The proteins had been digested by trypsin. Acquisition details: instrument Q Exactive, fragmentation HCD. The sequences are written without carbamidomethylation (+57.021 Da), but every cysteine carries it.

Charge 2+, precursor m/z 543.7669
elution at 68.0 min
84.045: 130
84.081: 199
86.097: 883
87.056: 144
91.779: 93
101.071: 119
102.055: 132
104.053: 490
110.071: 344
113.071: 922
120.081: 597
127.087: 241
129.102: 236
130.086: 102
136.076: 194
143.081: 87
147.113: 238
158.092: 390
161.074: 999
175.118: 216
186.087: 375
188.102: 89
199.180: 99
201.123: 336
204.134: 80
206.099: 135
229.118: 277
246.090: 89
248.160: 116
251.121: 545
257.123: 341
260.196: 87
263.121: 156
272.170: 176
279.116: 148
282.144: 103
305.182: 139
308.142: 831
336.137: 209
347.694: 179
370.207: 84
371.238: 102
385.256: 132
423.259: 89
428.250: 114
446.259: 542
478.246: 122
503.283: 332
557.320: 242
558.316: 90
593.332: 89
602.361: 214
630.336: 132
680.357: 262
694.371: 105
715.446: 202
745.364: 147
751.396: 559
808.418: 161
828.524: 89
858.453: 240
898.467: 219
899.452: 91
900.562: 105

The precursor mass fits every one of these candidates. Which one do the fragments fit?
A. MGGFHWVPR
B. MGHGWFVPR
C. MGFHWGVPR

MGGFHWVPR, candidate A. b and y ion matches: 9 for A, 5 for B and 7 for C.

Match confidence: 0.99
Explained peaks: 104.053 immonium M, 110.071 immonium H, 120.081 immonium F, 158.092 y1-NH3, 161.074 a2, 175.118 y1, 246.090 b3, 272.170 y2, 347.694 y5 2+, 371.238 y3, 478.246 y8 2+, 557.320 y4, 694.371 y5, 898.467 y7
Likely interfering peptide: VELDNMPLR, charge 2, m/z 543.78; its peaks: 229.118 b2, 385.256 y3, 630.336 y5, 745.364 y6, 858.453 y7